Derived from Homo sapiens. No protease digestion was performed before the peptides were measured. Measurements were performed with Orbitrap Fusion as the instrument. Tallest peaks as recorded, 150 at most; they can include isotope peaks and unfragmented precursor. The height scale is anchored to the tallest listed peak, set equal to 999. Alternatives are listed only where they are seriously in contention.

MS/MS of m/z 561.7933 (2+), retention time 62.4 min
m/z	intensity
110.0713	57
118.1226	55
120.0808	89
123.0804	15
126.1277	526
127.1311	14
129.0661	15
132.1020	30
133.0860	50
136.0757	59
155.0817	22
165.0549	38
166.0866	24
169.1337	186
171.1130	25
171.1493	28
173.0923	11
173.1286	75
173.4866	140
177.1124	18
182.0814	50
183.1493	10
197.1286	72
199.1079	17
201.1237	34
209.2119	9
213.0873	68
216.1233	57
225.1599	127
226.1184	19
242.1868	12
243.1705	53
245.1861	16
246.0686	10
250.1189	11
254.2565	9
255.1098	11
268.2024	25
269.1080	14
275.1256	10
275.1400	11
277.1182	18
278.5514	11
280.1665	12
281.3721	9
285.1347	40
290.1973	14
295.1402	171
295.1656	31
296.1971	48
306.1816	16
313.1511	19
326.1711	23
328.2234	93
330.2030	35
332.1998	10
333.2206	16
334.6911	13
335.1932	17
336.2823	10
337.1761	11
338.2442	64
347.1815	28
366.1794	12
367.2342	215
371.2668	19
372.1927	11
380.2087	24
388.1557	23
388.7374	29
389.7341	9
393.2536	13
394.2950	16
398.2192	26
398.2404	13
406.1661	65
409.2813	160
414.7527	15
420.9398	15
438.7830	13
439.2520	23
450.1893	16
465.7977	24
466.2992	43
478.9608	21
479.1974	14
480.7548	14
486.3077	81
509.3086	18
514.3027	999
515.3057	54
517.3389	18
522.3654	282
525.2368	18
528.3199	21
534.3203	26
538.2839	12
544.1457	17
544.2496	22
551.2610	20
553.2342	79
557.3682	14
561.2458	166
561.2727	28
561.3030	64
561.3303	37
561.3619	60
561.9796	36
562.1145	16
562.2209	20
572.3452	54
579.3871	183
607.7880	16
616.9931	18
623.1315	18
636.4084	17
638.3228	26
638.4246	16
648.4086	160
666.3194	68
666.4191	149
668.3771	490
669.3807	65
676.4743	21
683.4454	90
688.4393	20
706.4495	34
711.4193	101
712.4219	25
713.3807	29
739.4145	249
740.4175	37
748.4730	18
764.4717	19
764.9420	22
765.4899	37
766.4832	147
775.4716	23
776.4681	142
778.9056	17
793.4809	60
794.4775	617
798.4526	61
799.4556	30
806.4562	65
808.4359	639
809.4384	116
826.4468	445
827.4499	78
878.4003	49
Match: MHHFIPDLL [0.90]
Elemental formula: C53H79N13O12S
Error: +2.5 ppm
Intensity explained: 6%
Backbone bonds with an ion: 6 of 8
Protein: Paired amphipathic helix protein Sin3a (SIN3A, Q96ST3)
Position in protein: 816-824
Organism: Homo sapiens
Interpreted peaks: imm. H 110.0713, imm. F 120.0808, y1 132.1020, y2 245.1861, b2 269.1080, b4^2 277.1182, b3-H2O 388.1557, b3 406.1661, y4-H2O 439.2520, a4 525.2368, b4 553.2342, a5 638.3228, b5 666.3194, b7 878.4003